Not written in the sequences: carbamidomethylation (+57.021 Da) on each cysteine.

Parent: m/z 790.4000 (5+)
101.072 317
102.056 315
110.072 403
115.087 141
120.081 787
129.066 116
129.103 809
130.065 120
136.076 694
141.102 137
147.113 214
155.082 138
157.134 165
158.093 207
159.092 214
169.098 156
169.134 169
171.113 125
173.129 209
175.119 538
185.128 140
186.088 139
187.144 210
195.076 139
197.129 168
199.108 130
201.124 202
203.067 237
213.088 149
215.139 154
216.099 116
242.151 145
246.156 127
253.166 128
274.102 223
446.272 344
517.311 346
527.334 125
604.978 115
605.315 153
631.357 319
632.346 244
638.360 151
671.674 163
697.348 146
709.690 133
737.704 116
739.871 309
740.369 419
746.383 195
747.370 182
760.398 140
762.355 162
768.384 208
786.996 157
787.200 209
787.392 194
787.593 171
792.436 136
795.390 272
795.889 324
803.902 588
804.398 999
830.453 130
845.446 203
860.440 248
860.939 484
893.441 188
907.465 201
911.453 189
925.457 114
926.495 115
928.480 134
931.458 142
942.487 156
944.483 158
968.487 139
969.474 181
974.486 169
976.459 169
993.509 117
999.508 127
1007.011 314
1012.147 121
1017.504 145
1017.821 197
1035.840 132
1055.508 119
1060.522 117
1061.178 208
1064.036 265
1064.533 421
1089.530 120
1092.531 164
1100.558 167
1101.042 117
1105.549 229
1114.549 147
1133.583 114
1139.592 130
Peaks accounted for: 175.12: y1 +R, 246.16: y2 +A, 446.27: y4 +SL, 517.31: y5 +A, 631.36: y6 +N, 746.38: y7 +D, 845.45: y8 +V, 739.87: y13^2+, 803.90: y14^2+ +Q, 860.44: y15^2+ +L, 974.49: y25^3+, 1017.50: y26^3+ +E, 1060.52: y27^3+ +E, 527.33: b4, 604.98: b14^3+, 942.49: b15^2+ +A, 1007.01: b16^2+ +E, 671.67: b16^3+, 1064.04: b17^2+ +N, 709.69: b17^3+, 1114.55: b18^2+ +T, 158.09: y1-NH3, 795.39: y14-NH3^2+, 253.17: b2-NH3, 1139.59: b9-H2O, 1055.51: b17-NH3^2+, 1105.55: b18-H2O^2+, 101.07: immonium Q, 102.06: immonium E, 120.08: immonium F, 605.32: b14^3+ isotope, 740.37: y13^2+ isotope, 795.89: y14-NH3^2+ isotope, 804.40: y14^2+ isotope, 860.94: y15^2+ isotope, 1064.53: b17^2+ isotope
Likeliest peptide: LREKLQEEMLQREEAENTLQSFRQDVDNASLAR as its M+1 isotope
Estimated probability: 70%
Other contenders: LREKLQEEMLQREEAENTLQ(deam)SFRQDVDNASLAR (prob. 10%); LREKLQEEMLQREEAENTLQSFRQ(deam)DVDNASLAR (prob. 10%)
Protein: Vimentin (VIM, P08670); Position in protein: 185-217; Taxon: Homo sapiens; Measured neutral mass: 3946.964 Da (M+1 peak)

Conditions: Origin (species): Homo sapiens. The study maps proteome changes in primary human peripheral blood mononuclear cells upon inflammatory stimulation and the counter-regulation by dexamethasone. This dataset holds the nuclear protein fraction of inflammation-stimulated cells from three donors, each split into four parts measured in duplicate. Protease for the digest: trypsin. Fragmentation was carried out by HCD.